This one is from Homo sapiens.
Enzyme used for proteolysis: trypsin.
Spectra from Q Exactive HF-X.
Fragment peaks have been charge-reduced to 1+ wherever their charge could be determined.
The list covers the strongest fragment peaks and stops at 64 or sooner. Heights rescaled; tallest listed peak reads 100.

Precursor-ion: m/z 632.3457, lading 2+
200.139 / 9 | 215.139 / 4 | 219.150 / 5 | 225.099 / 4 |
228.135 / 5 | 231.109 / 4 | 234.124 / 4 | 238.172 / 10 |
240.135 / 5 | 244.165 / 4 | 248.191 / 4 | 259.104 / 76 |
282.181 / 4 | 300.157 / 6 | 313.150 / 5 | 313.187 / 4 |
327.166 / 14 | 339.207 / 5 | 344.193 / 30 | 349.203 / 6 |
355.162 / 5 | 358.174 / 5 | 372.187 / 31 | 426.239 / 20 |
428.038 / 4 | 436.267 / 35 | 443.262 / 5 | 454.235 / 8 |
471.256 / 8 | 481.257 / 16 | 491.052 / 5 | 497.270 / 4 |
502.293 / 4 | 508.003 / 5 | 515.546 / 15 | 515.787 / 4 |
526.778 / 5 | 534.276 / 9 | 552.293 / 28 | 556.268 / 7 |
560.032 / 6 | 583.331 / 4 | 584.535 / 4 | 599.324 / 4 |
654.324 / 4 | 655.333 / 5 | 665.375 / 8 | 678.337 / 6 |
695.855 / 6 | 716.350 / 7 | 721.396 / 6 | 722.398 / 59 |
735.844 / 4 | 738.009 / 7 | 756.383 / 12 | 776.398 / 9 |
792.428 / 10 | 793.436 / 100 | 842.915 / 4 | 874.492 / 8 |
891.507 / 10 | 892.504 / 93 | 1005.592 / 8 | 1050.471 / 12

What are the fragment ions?
mz,ion
238.172,y2 +SK[Label:2H(4)]
481.257,y4 +NE
552.293,y5 +A
665.375,y6 +I
722.398,y7 +G
793.436,y8 +A
892.504,y9 +V
1005.592,y10 +I
259.104,b3 +SGN
372.187,b4 +I
471.256,b5 +V
349.203,y3-H2O
874.492,y9-H2O
355.162,b4-NH3
454.235,b5-NH3
231.109,a3
344.193,a4
443.262,a5
200.139,internal NI-CO
228.135,internal NI
313.187,internal AGIA

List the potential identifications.
SGNIVAGIANESK[Label:2H(4)]
P(correct): 0.99